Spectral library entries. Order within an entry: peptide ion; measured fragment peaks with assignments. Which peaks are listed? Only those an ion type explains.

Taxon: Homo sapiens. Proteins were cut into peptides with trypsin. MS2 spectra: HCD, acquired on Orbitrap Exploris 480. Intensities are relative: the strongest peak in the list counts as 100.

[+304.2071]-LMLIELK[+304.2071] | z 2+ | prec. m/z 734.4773
MZ=243.134, I=5, label=internal IE
MZ=245.132, I=10, label=internal ML
MZ=305.214, I=62, label=tag ion
MZ=358.215, I=5, label=internal MLI
MZ=390.304, I=37, label=a1
MZ=418.298, I=100, label=b1
MZ=451.320, I=75, label=y1
MZ=521.344, I=7, label=a2
MZ=549.339, I=86, label=b2
MZ=564.404, I=42, label=y2
MZ=634.428, I=18, label=a3
MZ=662.423, I=77, label=b3
MZ=675.438, I=7, label=y3-H2O
MZ=693.446, I=41, label=y3
MZ=747.511, I=7, label=a4
MZ=775.507, I=43, label=b4
MZ=806.531, I=20, label=y4
MZ=876.555, I=5, label=a5
MZ=904.549, I=45, label=b5
MZ=919.615, I=10, label=y5
MZ=1017.633, I=13, label=b6
MZ=1050.656, I=13, label=y6
Probability correct: 99%

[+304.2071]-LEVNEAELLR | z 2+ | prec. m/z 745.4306
MZ=112.087, I=11, label=R-NH3 immonium
MZ=158.092, I=16, label=y1-NH3
MZ=175.119, I=100, label=y1
MZ=271.176, I=12, label=y2-NH3
MZ=288.203, I=9, label=y2
MZ=305.214, I=36, label=tag ion
MZ=343.161, I=6, label=internal EVN
MZ=390.303, I=15, label=a1
MZ=401.287, I=33, label=y3
MZ=418.298, I=32, label=b1
MZ=444.173, I=7, label=internal NEAE
MZ=519.345, I=6, label=a2
MZ=547.340, I=33, label=b2
MZ=601.366, I=39, label=y5
MZ=646.410, I=19, label=b3
MZ=730.409, I=10, label=y6
MZ=760.451, I=19, label=b4
MZ=827.428, I=9, label=y7-NH3
MZ=844.455, I=7, label=y7
MZ=889.495, I=16, label=b5
MZ=943.521, I=30, label=y8
MZ=960.533, I=13, label=b6
MZ=1072.563, I=20, label=y9
MZ=1089.575, I=22, label=b7
MZ=1185.641, I=8, label=b8-NH3
Probability correct: 99%